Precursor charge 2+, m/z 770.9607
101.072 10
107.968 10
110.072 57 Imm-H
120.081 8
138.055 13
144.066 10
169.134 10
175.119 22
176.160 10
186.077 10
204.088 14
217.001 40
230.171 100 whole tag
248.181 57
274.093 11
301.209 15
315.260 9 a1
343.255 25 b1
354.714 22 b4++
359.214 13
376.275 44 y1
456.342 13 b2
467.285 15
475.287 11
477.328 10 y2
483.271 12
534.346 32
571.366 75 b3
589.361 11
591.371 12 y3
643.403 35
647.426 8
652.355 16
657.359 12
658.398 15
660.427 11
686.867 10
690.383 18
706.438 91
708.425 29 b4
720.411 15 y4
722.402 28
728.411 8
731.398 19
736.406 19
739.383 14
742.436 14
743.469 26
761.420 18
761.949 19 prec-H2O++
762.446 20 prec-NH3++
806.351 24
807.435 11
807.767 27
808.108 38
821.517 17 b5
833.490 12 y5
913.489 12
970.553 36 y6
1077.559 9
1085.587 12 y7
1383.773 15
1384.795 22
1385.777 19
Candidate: (+229.16)-LIDHLENTK(+229.16)
Conf.: 0.99
Mods: a TMT 6/10/11-plex tag on the N-terminus and a TMT 6/10/11-plex tag on K9
Chemical formula: C63[13C]8H119N15[15N]2O20
Calculated monoisotopic mass: 1539.9026 Da
Error: +2.7 ppm
Protein match: Probable ATP-dependent RNA helicase DDX47 (Ddx47, G3V727)
Location: 155-163
Taxon: Rattus norvegicus

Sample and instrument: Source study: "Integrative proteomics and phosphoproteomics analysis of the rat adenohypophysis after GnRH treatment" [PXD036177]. Biological source: Rattus norvegicus. The sample: material: adenohypophysis; multiplexed conditions: negative control and GnRH (gonadorelin) treated. Digested with trypsin. Fragment spectra were generated by HCD and measured on Q Exactive HF.